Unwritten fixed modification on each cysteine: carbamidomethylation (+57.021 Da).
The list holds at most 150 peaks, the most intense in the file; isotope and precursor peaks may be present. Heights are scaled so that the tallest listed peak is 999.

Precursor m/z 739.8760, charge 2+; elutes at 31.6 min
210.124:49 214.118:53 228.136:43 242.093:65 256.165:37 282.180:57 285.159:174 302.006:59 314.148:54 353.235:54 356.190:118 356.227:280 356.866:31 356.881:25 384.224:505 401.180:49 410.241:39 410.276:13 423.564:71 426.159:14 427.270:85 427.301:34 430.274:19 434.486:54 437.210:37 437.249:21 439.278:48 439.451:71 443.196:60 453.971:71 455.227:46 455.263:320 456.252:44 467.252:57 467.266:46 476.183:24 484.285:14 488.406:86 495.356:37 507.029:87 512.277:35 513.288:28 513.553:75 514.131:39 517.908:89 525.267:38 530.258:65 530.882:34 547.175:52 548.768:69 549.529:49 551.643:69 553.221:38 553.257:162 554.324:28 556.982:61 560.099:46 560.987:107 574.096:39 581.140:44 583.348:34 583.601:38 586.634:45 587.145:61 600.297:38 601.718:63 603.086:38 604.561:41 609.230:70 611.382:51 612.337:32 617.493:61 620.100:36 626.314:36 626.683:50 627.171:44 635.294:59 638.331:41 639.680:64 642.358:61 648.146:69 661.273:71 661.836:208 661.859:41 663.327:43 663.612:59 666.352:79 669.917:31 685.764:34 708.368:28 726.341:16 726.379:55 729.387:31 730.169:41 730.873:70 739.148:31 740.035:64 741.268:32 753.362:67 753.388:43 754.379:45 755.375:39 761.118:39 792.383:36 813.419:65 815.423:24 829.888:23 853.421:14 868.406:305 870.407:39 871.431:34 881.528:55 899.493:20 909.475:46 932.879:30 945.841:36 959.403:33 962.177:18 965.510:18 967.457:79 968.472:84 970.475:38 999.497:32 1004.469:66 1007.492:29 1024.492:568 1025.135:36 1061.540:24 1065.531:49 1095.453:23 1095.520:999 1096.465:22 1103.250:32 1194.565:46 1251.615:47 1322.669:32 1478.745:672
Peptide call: GVAGVAGVDSIGGYEK
Estimated probability: 0.99
Monoisotopic mass: 1477.7413 Da
Bond coverage: 10 of 15
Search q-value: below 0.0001
Source protein: AcrB-family cation/multidrug efflux pump (CCNA_02809, A0A0H3CBK5)
Position in protein: 201-216
Organism: Caulobacter vibrioides
Measured neutral mass: 1477.737 Da
Order taken from the database: G1-V2, G12-K16
Peak labels:
- b3-H2O, 210.124
- b3, 228.136
- b4, 285.159
- a5, 356.227
- b5, 384.224
- a6, 427.270
- b6-H2O, 437.249
- b6, 455.263
- a7, 484.285
- b7, 512.277
- y5, 553.257
- y13 2+, 626.314
- y14 2+, 661.836
- y6, 666.352
- b9-H2O, 708.368
- b9, 726.379
- precursor-H2O 2+, 730.873
- y7, 753.388
- b10, 813.419
- y8, 868.406
- b12-H2O, 965.510
- y9, 967.457
- y10, 1024.492
- y11, 1095.520
- y13, 1251.615
- y14, 1322.669
- precursor, 1478.745

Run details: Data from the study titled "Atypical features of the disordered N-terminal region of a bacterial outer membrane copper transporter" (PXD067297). organism=Caulobacter vibrioides NA1000. Sample details: strain: NA1000; medium: PYE. The protease here was trypsin. Analysis was carried out on timsTOF Pro.